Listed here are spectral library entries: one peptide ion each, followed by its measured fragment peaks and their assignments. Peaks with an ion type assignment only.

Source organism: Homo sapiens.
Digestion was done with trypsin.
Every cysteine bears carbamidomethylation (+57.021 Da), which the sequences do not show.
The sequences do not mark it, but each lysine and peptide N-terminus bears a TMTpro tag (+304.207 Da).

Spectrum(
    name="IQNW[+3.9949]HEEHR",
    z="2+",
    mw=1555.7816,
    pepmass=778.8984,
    MZ=[110.07, 112.09, 157.11, 175.12, 249.10, 267.11, 294.17, 305.21, 312.18, 378.14, 390.30, 396.15, 418.30, 423.21, 433.18, 441.22, 494.27, 546.36, 558.79, 570.26, 623.31, 660.40, 690.29, 707.32, 850.47, 880.37, 897.40, 959.54, 987.53, 994.41, 1011.44, 1116.57, 1121.49, 1122.47, 1139.50, 1245.61],
    h=[33, 6, 6, 94, 11, 13, 9, 31, 100, 10, 31, 8, 41, 4, 4, 30, 5, 14, 5, 12, 6, 11, 7, 21, 12, 46, 10, 5, 8, 9, 11, 7, 4, 8, 20, 9],
    label=["immonium H", "immonium R-NH3", "y1-H2O", "y1", "internal HE-H2O", "internal HE", "y2-H2O", "whole tag", "y2", "internal HEE-H2O", "a1", "internal HEE", "b1", "y3-H2O", "internal QNW[+3.9949]", "y3", "b5++", "b2", "b6++", "y4", "b7++", "b3", "y5-NH3", "y5", "b4", "y6-NH3", "y6", "a5", "b5", "y7-NH3", "y7", "b6", "y8-H2O", "y8-NH3", "y8", "b7"]
)
Match confidence: 90%

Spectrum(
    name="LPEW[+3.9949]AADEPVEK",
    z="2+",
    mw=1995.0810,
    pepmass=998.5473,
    MZ=[169.13, 197.13, 199.11, 227.10, 258.11, 262.12, 305.21, 326.17, 390.30, 417.18, 418.30, 448.18, 451.32, 488.21, 559.25, 562.35, 580.36, 644.39, 674.28, 679.43, 758.47, 776.48, 806.47, 834.47, 887.52, 905.52, 976.54, 1020.55, 1091.57, 1162.63, 1220.61, 1352.70, 1578.80],
    h=[2, 1, 4, 7, 2, 2, 47, 2, 55, 18, 100, 2, 28, 4, 4, 3, 18, 4, 10, 3, 2, 40, 3, 4, 8, 10, 2, 5, 11, 3, 6, 1, 8],
    label=["internal PV-CO", "internal PV", "internal PE-CO", "internal PE", "internal AAD", "internal W[+3.9949]A", "whole tag", "internal EPV", "a1", "internal PEW[+3.9949]", "b1", "internal W[+3.9949]AAD", "y1", "internal PEW[+3.9949]A", "internal PEW[+3.9949]AA", "y2-H2O", "y2", "b3", "internal PEW[+3.9949]AAD", "y3", "y4-H2O", "y4", "a4", "b4", "y5-H2O", "y5", "b6", "y6", "b7", "y8", "b8", "y9", "y11"]
)
Match confidence: 90%